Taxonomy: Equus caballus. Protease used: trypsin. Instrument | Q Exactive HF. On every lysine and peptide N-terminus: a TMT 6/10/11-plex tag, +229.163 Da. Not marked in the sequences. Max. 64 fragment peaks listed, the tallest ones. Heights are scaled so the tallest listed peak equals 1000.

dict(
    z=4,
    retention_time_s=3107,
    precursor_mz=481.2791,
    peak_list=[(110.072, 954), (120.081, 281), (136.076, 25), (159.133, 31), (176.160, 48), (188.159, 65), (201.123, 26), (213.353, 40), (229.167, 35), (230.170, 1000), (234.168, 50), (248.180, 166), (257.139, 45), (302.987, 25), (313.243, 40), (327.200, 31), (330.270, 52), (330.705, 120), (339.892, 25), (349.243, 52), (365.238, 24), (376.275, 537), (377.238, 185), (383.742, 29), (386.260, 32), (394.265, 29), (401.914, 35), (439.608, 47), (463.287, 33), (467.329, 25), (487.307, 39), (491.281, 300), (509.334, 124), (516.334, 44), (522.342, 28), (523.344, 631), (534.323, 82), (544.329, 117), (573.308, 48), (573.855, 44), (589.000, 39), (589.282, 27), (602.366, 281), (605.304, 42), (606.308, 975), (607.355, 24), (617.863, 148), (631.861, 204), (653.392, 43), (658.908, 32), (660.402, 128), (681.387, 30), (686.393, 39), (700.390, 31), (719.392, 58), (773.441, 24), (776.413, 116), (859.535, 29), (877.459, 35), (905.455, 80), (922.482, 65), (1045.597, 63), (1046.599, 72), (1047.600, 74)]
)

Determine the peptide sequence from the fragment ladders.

The neutral mass is 1921.087 Da for the 4+ precursor at m/z 481.2791.

y ions in order from the C-terminus, measured from water plus a proton (19.018):
y1 376.275: +357.257 = K(+229.16)
y2 523.344: +147.069 = F
y3 660.402: +137.058 = H
Subtract the last y ion from the whole peptide (MH+): 1261.69 = unidentified residues

b series read N-terminus first; origin at a proton (1.007):
b1 377.238: +376.231 = F with the terminal +229.16
b2 491.281: +114.043 = N
b3 606.308: +115.027 = D
b4 719.392: +113.084 = L/I
b5 776.413: +57.021 = G
b6 905.455: +129.042 = E

Between the cleavages of b 905.455 and y 660.402, by the precursor mass: 357.24 = K(+229.16)

Result: FNDLGEKHFK, 1921.103 Da (calculated). The steps do not tell L from I, so the letters chosen there are not shown by the ladders.

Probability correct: 99%
Peaks accounted for: [(376.275, "y1"), (523.344, "y2"), (660.402, "y3"), (330.705, "y3^2"), (509.334, "y4^2"), (339.892, "y4^3"), (573.855, "y5^2"), (602.366, "y6^2"), (401.914, "y6^3"), (658.908, "y7^2"), (439.608, "y7^3"), (773.441, "y9^2"), (377.238, "b1"), (491.281, "b2"), (606.308, "b3"), (719.392, "b4"), (776.413, "b5"), (905.455, "b6"), (631.861, "b7^2"), (700.390, "b8^2"), (589.282, "b3-NH3"), (349.243, "a1"), (463.287, "a2"), (877.459, "a6"), (487.307, "int(EK)"), (544.329, "int(GEK)"), (681.387, "int(GEKH)"), (110.072, "H immonium"), (120.081, "F immonium"), (230.170, "intact tag")]